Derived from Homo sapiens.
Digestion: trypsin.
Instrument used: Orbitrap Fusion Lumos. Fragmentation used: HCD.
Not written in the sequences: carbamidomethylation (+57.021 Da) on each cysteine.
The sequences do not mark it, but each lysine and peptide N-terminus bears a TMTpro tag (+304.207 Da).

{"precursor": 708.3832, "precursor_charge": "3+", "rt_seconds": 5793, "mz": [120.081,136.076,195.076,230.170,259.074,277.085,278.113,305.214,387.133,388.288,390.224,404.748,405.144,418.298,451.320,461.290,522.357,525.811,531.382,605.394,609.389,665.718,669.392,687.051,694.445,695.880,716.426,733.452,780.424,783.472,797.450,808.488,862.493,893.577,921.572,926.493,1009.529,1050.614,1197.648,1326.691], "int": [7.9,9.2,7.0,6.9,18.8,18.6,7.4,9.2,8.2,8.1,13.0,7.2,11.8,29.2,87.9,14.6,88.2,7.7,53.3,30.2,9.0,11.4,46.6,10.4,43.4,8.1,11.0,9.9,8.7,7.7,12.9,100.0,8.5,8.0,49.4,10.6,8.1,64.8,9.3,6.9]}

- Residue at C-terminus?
  K, that is, lysine.

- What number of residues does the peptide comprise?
  Length: 12 residues.

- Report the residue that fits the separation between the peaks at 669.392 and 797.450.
  Gap 128.058: glutamine (Q), residue mass 128.059.

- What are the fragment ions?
  451.320,y1
522.357,y2
669.392,y3
797.450,y4
926.493,y5
418.298,b1
531.382,b2
694.445,b3
808.488,b4
921.572,b5
1050.614,b6
1197.648,b7
1326.691,b8
605.394,y3-CH4SO
733.452,y4-CH4SO
780.424,y4-NH3
862.493,y5-CH4SO
1009.529,y6-CH4SO
893.577,a5
687.051,precursor-CH4SO+++
259.074,int EM[Oxidation]-H2O
277.085,int EM[Oxidation]
278.113,int YN
387.133,int M[Oxidation]EQ-H2O
405.144,int M[Oxidation]EQ
136.076,imm(Y)
305.214,tag ion

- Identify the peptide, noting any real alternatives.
  LLYNLEM[Oxidation]EQM[Oxidation]AK
Confidence: 0.99